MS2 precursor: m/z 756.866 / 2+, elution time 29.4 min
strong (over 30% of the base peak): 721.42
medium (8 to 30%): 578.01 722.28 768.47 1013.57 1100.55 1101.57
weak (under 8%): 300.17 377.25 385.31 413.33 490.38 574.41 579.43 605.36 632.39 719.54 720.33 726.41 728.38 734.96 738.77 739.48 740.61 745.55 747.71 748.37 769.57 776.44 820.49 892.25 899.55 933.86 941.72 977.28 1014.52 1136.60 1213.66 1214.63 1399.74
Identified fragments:
377.25,y3
490.38,y4
605.36,y5
768.47,y6
899.55,y7
1013.57,y8
1100.55,y9
1213.66,y10
1399.74,y12
300.17,b3
413.33,b4
745.55,b7
1136.60,b10
728.38,b7-NH3
385.31,a4
769.57,y6 13C
1014.52,y8 13C
1101.57,y9 13C
1214.63,y10 13C
Sequence: IGEISNMYDITEK
ID confidence: 80%
Close rivals: LGEISNMYDITEK (20%)
Precursor neutral mass: 1511.717 Da

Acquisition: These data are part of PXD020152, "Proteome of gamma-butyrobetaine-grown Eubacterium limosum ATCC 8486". The specimen is from Eubacterium limosum. Experimental condition: strain: ATCC 8486; genome: CP019962.1; material: cells; treatment: gamma-butyrobetaine as growth substrate; dose: 50 mM; medium: defined anaerobic low salt medium. Protein digestion was performed with trypsin. What were the spectra measured on? Orbitrap Fusion. MS2 resolution: low (0.5 m/z tolerance).